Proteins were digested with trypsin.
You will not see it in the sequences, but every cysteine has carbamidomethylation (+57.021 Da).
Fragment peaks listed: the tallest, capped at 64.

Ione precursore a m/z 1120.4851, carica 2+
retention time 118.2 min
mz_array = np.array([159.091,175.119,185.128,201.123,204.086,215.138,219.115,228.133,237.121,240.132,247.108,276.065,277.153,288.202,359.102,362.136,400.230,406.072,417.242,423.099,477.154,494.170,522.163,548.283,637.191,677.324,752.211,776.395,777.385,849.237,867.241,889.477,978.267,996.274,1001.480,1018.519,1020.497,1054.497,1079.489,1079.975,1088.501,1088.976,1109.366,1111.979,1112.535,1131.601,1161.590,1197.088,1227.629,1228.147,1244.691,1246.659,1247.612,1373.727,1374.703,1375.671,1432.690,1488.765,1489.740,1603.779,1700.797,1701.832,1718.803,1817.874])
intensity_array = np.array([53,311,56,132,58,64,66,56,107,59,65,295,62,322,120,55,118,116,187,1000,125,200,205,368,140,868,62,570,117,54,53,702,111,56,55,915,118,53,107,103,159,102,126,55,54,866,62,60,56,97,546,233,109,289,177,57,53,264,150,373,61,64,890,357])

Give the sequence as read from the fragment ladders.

The 2+ precursor at m/z 1120.4851 corresponds to a neutral mass of 2238.956 Da.

The y-ion series, read from the C-terminus, with a start of 19.018 (water plus a proton):
y1 175.119: +156.101 = R
y2 288.202: +113.083 = L/I
y3 417.242: +129.040 = E
y4 548.283: +131.041 = M
y5 677.324: +129.041 = E
y6 776.395: +99.071 = V
y7 889.477: +113.082 = L/I
y8 1018.519: +129.042 = E
y9 1131.601: +113.082 = L/I
y10 1244.691: +113.090 = L/I
y11 1373.727: +129.036 = E
y12 1488.765: +115.038 = D
y13 1603.779: +115.014 = D
y14 1718.803: +115.024 = D
y15 1817.874: +99.071 = V
Step from the last y ion to MH+: 422.09 = a gap, left open

Start at 1.007 (a proton) and follow the b series from the N-terminus:
b2 276.065: +275.058 = maybe C(+57.02) + D; order not shown
b3 423.099: +147.034 = M(+15.99)
b4 522.163: +99.064 = V
b5 637.191: +115.028 = D
b6 752.211: +115.020 = D
b7 867.241: +115.030 = D
b8 996.274: +129.033 = E
b9 1109.366: +113.092 = L/I

Partial sequence: (275.058 Da)M[+15.9949]VDDDELLELVEMELR. L is written for L/I.

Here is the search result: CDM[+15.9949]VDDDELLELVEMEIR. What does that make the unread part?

275.058 Da is C[+57.0215]D, whose residues add up to 275.058.
Total: 2238.969 Da calculated, 2238.956 Da from the precursor.

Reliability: 0.90
Peak identities:
- y1, 175.119
- int M[+15.9949]V-CO, 219.115
- int M[+15.9949]V, 247.108
- b2, 276.065
- y2, 288.202
- b3-CH4SO, 359.102
- int DM[+15.9949]V, 362.136
- y3, 417.242
- b3, 423.099
- a4, 494.170
- b4, 522.163
- y4, 548.283
- b5, 637.191
- y5, 677.324
- b6, 752.211
- y6, 776.395
- b7-H2O, 849.237
- b7, 867.241
- y7, 889.477
- b8-H2O, 978.267
- b8, 996.274
- y8-NH3, 1001.480
- y8, 1018.519
- b9, 1109.366
- precursor-NH3^2+, 1111.979
- y9, 1131.601
- y10, 1244.691
- y11, 1373.727
- y12, 1488.765
- y13, 1603.779
- y14-H2O, 1700.797
- y14, 1718.803
- y15, 1817.874